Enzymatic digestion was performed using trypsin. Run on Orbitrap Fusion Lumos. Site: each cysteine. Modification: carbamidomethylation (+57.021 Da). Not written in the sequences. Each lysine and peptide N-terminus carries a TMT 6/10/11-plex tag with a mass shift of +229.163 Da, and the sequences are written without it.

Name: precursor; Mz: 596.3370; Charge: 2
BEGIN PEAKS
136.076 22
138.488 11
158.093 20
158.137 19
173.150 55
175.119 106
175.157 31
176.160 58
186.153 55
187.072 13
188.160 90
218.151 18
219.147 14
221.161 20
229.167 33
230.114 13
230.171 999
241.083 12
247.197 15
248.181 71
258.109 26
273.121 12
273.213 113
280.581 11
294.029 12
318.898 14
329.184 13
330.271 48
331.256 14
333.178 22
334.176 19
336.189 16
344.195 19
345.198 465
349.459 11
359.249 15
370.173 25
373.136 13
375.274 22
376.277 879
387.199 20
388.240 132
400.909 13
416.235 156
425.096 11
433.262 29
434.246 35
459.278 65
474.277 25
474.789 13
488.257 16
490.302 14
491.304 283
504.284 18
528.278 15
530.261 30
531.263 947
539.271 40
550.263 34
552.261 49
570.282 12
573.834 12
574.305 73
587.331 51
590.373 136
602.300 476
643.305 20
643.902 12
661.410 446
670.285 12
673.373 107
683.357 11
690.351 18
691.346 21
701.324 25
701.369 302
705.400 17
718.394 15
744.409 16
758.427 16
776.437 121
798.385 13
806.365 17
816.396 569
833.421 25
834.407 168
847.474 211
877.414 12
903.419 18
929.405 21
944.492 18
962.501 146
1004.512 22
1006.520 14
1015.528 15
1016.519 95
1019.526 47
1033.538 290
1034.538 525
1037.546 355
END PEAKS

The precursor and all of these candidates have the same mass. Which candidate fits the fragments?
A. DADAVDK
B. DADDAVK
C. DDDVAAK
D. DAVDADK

A
Match counts for b and y ions: 12 for A, 8 for B, 4 for C and 8 for D.

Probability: 99%
Fragment matches: {"187.072": "AD internal", "230.171": "tag ion", "258.109": "ADA internal", "345.198": "b1", "359.249": "y1-NH3", "376.277": "y1", "388.240": "a2", "416.235": "b2", "474.277": "y2-NH3", "491.304": "y2", "531.263": "b3", "574.305": "a4", "587.331": "parent-H2O(2+)", "590.373": "y3", "602.300": "b4", "661.410": "y4", "673.373": "a5", "683.357": "b5-H2O", "701.369": "b5", "758.427": "y5-H2O", "776.437": "y5", "798.385": "b6-H2O", "816.396": "b6", "847.474": "y6"}